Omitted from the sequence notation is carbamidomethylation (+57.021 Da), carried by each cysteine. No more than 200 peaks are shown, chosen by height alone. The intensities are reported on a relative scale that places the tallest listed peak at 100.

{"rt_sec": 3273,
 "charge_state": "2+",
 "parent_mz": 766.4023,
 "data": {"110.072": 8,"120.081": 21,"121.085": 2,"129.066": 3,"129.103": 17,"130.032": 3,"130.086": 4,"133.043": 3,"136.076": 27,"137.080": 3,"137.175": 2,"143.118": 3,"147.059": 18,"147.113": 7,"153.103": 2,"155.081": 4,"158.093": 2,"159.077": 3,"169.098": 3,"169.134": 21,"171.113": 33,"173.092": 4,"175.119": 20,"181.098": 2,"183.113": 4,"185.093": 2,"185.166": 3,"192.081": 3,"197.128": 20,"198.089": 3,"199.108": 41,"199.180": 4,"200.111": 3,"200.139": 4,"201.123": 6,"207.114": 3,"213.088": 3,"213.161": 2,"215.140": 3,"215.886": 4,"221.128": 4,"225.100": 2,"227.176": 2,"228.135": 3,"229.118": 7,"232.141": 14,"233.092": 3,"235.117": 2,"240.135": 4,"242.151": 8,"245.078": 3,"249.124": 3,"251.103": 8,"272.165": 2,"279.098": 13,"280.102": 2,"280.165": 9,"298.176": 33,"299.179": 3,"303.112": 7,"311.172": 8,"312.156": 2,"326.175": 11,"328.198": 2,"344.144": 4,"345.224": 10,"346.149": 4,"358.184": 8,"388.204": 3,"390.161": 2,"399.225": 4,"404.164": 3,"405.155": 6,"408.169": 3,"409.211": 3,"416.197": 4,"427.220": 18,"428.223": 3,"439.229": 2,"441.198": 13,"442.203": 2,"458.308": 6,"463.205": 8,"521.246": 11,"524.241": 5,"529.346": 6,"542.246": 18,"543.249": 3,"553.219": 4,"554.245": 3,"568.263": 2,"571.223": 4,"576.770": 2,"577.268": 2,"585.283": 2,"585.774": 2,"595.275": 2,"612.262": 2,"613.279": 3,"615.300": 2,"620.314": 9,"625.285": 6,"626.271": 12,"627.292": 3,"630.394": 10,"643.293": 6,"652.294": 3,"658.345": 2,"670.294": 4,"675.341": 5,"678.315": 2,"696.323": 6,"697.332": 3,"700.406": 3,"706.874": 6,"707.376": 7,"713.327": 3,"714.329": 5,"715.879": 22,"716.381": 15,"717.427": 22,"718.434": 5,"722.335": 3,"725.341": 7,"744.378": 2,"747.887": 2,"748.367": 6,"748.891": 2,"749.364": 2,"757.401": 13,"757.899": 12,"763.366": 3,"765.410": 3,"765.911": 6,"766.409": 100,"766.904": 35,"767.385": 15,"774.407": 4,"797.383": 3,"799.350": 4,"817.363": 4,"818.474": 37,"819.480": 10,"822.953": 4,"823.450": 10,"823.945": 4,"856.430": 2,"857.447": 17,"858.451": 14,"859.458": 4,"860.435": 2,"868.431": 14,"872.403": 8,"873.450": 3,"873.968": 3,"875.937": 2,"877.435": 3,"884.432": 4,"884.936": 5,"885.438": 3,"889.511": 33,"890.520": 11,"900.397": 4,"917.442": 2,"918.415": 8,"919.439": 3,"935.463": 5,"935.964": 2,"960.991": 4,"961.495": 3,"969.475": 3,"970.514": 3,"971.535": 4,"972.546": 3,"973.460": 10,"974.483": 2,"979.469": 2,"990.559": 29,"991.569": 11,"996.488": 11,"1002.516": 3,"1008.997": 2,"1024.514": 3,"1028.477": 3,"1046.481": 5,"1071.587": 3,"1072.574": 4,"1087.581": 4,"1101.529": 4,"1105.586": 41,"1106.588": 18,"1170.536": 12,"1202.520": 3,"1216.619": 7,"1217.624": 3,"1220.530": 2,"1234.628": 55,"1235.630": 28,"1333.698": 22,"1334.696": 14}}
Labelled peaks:
175.119,y1 +R
232.141,y2 +G
345.224,y3 +L
458.308,y4 +L
529.346,y5 +A
630.394,y6 +T
717.427,y7 +S
818.474,y8 +T
889.511,y9 +A
990.559,y10 +T
1105.586,y11 +D
1234.628,y12 +E
1333.698,y13 +V
715.879,y14^2+ +P
199.108,b2 +TP
298.176,b3 +V
427.220,b4 +E
542.246,b5 +D
643.293,b6 +T
714.329,b7 +A
158.093,y1-17
328.198,y3-17
700.406,y7-17
1087.581,y11-18
1216.619,y12-18
658.345,y13-18^2+
706.874,y14-18^2+
181.098,b2-18
280.165,b3-18
409.211,b4-18
524.241,b5-18
625.285,b6-18
696.323,b7-18
171.113,a2
399.225,a4
615.300,a6
757.401,p-18^2+
155.081,internal TA-18
169.134,internal PV-28
173.092,internal TA
197.128,internal PV
199.180,internal LL-28
201.123,internal VE-28
227.176,internal LL
229.118,internal VE
245.078,internal ED
344.144,internal VED
441.198,internal PVED
613.279,internal PVEDTA
200.111,b2 isotope
299.179,b3 isotope
428.223,b4 isotope
442.203,internal PVED isotope
543.249,b5 isotope
697.332,b7-18 isotope
707.376,y14-18^2+ isotope
716.381,y14^2+ isotope
718.434,y7 isotope
757.899,p-18^2+ isotope
819.480,y8 isotope
890.520,y9 isotope
991.569,y10 isotope
1106.588,y11 isotope
1217.624,y12-18 isotope
1235.630,y12 isotope
1334.696,y13 isotope
Proposed peptide: TPVEDTATSTALLGR (very high, 99%)
PTMs: none
Chemical formula: C64H110N18O25
Theoretical neutral mass: 1530.7890 Da
Bonds covered: 14 of 14
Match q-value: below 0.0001
Protein match: Plastid lipid-associated protein/fibrillin conserved domain-containing protein (Esi_0035_0130, D7FYX5)
Species: Ectocarpus siliculosus
Measured neutral mass: 1530.790 Da
Residues the ladder does not order: none

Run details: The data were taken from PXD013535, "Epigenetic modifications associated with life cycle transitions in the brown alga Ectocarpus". The specimen is from Ectocarpus siliculosus. Conditions of this sample: strain: Ec32; material: histones from isolated nuclei; extract: acid-extracted histones, SDS-PAGE gel band, protease digest. The peptides come from proteins digested with trypsin. Instrument: Q Exactive HF-X (fragmentation by HCD).